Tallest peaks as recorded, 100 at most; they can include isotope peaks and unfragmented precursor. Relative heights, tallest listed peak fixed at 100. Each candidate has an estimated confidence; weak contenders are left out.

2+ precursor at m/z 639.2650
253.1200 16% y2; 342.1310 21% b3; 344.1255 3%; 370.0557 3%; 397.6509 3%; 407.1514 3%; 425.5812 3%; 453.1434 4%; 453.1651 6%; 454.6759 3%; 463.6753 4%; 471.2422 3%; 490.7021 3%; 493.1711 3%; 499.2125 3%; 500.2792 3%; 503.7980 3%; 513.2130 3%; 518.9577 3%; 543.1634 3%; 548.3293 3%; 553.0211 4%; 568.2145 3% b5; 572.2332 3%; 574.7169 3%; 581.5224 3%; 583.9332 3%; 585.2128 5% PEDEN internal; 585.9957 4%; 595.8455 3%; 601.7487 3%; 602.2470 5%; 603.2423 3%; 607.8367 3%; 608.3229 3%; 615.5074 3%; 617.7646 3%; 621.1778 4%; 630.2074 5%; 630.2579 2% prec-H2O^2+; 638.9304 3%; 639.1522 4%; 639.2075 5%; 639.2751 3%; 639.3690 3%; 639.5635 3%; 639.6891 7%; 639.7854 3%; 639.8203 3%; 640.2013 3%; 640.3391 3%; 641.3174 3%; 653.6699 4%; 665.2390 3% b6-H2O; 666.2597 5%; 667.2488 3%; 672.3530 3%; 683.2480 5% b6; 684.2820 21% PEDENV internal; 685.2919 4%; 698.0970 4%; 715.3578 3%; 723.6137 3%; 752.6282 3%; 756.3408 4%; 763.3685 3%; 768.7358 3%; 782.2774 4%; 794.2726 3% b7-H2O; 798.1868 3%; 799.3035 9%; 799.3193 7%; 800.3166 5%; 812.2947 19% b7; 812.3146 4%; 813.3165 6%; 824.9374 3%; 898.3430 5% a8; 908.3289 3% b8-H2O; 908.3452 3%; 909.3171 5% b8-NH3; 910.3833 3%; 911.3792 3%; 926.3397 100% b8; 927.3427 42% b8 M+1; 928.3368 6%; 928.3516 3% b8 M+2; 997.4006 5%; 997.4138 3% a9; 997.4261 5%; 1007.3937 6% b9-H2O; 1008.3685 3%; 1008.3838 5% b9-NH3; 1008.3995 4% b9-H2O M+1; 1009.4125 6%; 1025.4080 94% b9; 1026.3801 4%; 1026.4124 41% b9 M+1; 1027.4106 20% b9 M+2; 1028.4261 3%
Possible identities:
1. DPEPEDENVYA - 0.98
Modifications: none
Chemical formula: C54H76N12O24
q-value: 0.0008
Protein: NADH dehydrogenase [ubiquinone] 1 beta subcomplex subunit 11, mitochondrial (Ndufb11, O09111)
Position in protein: 56-66
Organism: Mus musculus
Precursor neutral mass: 1276.515 Da
Order not shown by the fragments: D1-E3, P4-E5, Y10-A11

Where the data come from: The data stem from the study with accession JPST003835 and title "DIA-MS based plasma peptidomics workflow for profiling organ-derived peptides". This one is from Mus musculus. The study builds a DIA-MS peptidomics workflow for mouse plasma, using organ-derived peptides to make empirical spectral libraries. Peptide extracts from plasma and eleven organs were acquired by DDA and DIA, used to build libraries, and then applied to plasma DIA data. Conditions of this sample: material: liver; extract: endogenous peptide extract. A protease was not used on the sample before the peptides were measured. Source instrument: timsTOF HT.